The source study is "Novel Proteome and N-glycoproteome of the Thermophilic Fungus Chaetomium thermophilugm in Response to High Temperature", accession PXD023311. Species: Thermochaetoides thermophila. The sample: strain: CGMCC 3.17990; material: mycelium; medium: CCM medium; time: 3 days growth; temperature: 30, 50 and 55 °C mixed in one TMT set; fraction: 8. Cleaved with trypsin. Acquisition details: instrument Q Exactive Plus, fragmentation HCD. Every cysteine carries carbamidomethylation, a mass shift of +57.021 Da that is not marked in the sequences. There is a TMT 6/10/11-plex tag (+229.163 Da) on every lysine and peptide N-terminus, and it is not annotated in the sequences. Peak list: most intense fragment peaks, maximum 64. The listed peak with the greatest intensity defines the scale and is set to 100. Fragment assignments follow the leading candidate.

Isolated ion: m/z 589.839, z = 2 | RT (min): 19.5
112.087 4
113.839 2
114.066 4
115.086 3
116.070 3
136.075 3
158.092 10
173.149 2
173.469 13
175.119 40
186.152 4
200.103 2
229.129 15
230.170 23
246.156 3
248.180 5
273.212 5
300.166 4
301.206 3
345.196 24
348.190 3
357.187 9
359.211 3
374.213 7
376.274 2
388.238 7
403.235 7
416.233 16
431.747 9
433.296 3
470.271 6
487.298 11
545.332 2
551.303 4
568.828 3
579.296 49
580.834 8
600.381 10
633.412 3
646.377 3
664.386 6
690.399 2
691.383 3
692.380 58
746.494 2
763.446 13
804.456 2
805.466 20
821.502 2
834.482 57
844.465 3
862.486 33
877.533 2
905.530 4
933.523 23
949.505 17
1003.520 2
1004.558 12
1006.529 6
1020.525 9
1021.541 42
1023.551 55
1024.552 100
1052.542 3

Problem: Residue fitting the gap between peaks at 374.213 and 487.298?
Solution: The match is leucine or isoleucine (L/I): gap 113.085, residue mass 113.084.

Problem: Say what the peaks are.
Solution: 112.087 -> imm. R-NH3, 136.075 -> imm. Y, 158.092 -> y1-NH3, 175.119 -> y1, 200.103 -> internal GAA, 229.129 -> y2-NH3, 230.170 -> cleaved tag, 246.156 -> y2, 300.166 -> y3-NH3, 345.196 -> b1, 348.190 -> internal AYI, 357.187 -> y4-NH3, 374.213 -> y4, 388.238 -> a2, 416.233 -> b2, 470.271 -> y5-NH3, 487.298 -> y5, 551.303 -> a3, 579.296 -> b3, 580.834 -> precursor-H2O^2, 600.381 -> y6, 664.386 -> a4, 692.380 -> b4, 763.446 -> y7, 805.466 -> b5, 834.482 -> y8, 862.486 -> b6, 905.530 -> a7, 933.523 -> b7, 1004.558 -> b8

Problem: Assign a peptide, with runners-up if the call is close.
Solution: {"DAYILGAAR": 0.99}